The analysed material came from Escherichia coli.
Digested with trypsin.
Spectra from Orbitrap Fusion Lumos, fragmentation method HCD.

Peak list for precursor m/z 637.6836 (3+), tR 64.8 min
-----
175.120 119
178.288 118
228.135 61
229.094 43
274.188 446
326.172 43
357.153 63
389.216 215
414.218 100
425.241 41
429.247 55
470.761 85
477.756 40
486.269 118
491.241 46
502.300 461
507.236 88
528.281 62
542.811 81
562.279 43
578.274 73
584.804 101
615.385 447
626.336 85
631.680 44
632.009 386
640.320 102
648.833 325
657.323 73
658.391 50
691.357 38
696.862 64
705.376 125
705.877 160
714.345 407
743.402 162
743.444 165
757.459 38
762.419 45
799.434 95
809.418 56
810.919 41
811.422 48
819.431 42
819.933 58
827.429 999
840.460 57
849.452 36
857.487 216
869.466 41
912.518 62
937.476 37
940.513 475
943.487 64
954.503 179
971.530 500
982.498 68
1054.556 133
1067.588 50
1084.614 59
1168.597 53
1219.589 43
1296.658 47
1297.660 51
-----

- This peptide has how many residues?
  Peptide length = 16 residues.

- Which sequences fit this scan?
  REIEEGLINNQILDVR (confidence 99%)

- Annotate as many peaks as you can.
  827.43 is b7 | 971.53 is y8 | 940.51 is b8 | 502.30 is y4 | 615.39 is y5 | 274.19 is y2 | 714.35 is b6 | 632.01 is parent-NH3³⁺ | 648.83 is b11²⁺ | 857.49 is y7 | 389.22 is y3 | 954.50 is y8-NH3 | 743.44 is y6 | 705.88 is b12²⁺ M+1 | 1054.56 is b9 | 705.38 is b12²⁺ | 175.12 is y1 | 486.27 is y8²⁺ | 640.32 is b11-NH3²⁺ | 584.80 is b10²⁺ | 414.22 is b7²⁺ | 799.43 is a7 | 470.76 is b8²⁺ | 542.81 is y9²⁺ | 657.32 is b5 | 696.86 is b12-NH3²⁺ | 357.15 is internal NNQ | 528.28 is b4 | 912.52 is a8 | 228.14 is internal IN | 1084.61 is y9 | 819.93 is b14²⁺ M+1 | 840.46 is y7-NH3 | 809.42 is b7-H2O | 429.25 is y7²⁺ | 1168.60 is b10 | 1297.66 is b11 M+1 | 1067.59 is y9-NH3 | 811.42 is b14-NH3²⁺ M+1 | 1296.66 is b11 | 631.68 is parent-H2O³⁺ | 229.09 is internal NN | 819.43 is b14²⁺ | 869.47 is y15-NH3²⁺ | 810.92 is b14-NH3²⁺ | 477.76 is y8-NH3²⁺

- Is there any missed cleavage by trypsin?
  The number of missed sites is 1: after R1.